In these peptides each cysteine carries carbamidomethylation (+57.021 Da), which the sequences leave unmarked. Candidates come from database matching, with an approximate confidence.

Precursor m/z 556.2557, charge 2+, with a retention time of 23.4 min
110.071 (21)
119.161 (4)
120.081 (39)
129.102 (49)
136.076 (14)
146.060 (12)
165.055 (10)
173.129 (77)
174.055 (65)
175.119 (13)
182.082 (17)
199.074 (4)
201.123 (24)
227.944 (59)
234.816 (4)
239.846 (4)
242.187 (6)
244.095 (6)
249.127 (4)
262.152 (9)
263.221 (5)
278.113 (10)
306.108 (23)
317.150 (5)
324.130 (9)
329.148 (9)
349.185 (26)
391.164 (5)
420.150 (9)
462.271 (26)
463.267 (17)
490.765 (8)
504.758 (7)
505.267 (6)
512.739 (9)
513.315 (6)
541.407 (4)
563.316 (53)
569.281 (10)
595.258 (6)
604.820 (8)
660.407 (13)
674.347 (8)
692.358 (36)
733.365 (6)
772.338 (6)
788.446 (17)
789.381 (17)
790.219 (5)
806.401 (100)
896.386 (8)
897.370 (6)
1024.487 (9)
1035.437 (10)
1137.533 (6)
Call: SW(diox)NETLSSR, probability 90%
Formula: C45H70N14O19; Backbone bonds with an ion: 8 of 8; Order not fixed by the main ion series: none
Peak identities: [(175.119, "y1 +R"), (262.152, "y2 +S"), (349.185, "y3 +S"), (462.271, "y4 +L"), (563.316, "y5 +T"), (692.358, "y6 +E"), (806.401, "y7 +N"), (512.739, "y8^2+ +W(diox)"), (306.108, "b2 +SW(diox)"), (420.150, "b3 +N"), (674.347, "y6-18"), (789.381, "y7-17"), (278.113, "a2")]

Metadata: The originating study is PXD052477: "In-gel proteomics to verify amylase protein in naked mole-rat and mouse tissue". The study covers Mus musculus and Heterocephalus glaber. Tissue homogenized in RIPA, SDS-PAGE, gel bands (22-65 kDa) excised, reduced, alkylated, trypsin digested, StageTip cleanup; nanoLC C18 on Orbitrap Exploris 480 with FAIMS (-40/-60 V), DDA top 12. Sample conditions: extract: in-gel tryptic digest. Digestion was done with trypsin. These are HCD spectra acquired on Orbitrap Exploris 480.